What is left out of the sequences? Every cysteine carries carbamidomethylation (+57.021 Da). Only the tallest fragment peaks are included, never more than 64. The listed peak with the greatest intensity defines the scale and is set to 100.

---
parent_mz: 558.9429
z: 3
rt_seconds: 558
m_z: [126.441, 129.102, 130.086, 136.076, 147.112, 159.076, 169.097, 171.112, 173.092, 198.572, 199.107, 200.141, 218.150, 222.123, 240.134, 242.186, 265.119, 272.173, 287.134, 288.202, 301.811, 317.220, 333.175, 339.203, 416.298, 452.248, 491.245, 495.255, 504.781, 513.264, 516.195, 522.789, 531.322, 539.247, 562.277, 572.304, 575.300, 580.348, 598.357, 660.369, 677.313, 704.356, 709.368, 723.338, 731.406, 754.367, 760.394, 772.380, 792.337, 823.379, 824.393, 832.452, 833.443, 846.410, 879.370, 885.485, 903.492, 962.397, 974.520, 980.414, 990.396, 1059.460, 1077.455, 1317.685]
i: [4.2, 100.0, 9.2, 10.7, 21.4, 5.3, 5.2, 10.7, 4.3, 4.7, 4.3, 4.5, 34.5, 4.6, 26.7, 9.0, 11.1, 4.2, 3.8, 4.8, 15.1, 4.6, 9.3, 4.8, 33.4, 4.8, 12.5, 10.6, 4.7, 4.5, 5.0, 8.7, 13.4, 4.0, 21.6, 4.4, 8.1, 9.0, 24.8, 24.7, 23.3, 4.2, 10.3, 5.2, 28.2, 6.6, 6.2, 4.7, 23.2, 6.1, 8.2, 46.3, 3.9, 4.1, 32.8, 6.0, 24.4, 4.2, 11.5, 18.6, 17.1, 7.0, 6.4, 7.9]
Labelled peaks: [(129.10, "y1-H2O"), (218.15, "y2"), (879.37, "y9"), (598.36, "b6"), (677.31, "y7"), (792.34, "y8"), (562.28, "y6"), (147.11, "y1"), (980.41, "y10"), (491.25, "y5"), (333.18, "y3"), (130.09, "y1-NH3"), (242.19, "b2"), (580.35, "b6-H2O"), (1059.46, "y11-H2O"), (1077.46, "y11"), (516.20, "int PTSDD"), (339.20, "b7-H2O(2+)"), (200.14, "y2-H2O"), (962.40, "y10-H2O")]
Sequence: LKTSPAPTSDDASADAK (confident, 99%)
PTMs: none
Calculated mass: 1673.8108 Da
Precursor error: -2.3 ppm
Share of listed intensity explained: 46%
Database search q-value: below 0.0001
Source protein: HTH La-type RNA-binding domain-containing protein (SMACR_04297, A0A8S9A0Q2)
Position in protein: 172-188
Observed mass: 1673.807 Da
Residues whose order the peaks leave open: L1-K2, T3-A6, S13-A14
Another precursor seems to contribute: EKVESQAATAEDLRK, charge 3, m/z 558.96; its peaks: y3 416.30, y4 531.32, y5 660.37, y6 731.41, b7 772.38, y7 832.45, y8 903.49, y9 974.52

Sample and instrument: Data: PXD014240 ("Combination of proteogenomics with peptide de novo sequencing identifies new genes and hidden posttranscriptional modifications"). This one is from Sordaria macrospora. The sample: strain: R19027 (wild type); genotype: wild type; genome: PRJNA391581; material: mycelium; time: 7 days; medium: BMM liquid medium; method: trypsin digestion, pH 8. Digestion of the proteins employed trypsin.